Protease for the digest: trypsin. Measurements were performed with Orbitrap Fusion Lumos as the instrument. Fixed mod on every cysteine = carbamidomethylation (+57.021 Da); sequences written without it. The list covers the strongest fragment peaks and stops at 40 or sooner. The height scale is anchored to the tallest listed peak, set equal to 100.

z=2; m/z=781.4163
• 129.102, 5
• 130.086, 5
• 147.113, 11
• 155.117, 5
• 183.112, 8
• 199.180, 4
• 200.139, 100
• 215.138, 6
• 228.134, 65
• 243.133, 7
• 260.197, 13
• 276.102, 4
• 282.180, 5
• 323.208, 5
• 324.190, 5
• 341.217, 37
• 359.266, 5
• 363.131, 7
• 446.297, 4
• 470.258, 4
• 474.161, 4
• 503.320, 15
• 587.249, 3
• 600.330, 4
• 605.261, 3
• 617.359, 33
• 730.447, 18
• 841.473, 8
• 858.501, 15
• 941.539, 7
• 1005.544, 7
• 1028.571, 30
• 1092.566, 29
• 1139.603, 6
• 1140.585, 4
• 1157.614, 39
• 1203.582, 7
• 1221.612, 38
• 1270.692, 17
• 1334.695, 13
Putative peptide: NLIESM(ox)QINGSVLK
Estimated probability: 0.99
Mods: oxidation on M6
Formula: C66H116N18O23S
Precursor mass error: -0.1 ppm
Intensity explained: 92%
Backbone bonds with an ion: 12 of 13
Stretches of unproven order: N1-L2
Fragment ions:
mz,ion
147.113,y1
260.197,y2
359.266,y3
446.297,y4
503.320,y5
617.359,y6
730.447,y7
858.501,y8
1005.544,y9
1092.566,y10
1221.612,y11
1334.695,y12
228.134,b2
341.217,b3
470.258,b4
129.102,y1-H2O
130.086,y1-NH3
600.330,y6-NH3
841.473,y8-NH3
941.539,y9-CH4SO
1028.571,y10-CH4SO
1157.614,y11-CH4SO
1270.692,y12-CH4SO
323.208,b3-H2O
324.190,b3-NH3
200.139,a2
215.138,IE-CO internal
243.133,IE internal
276.102,M(ox)Q internal
363.131,SM(ox)Q internal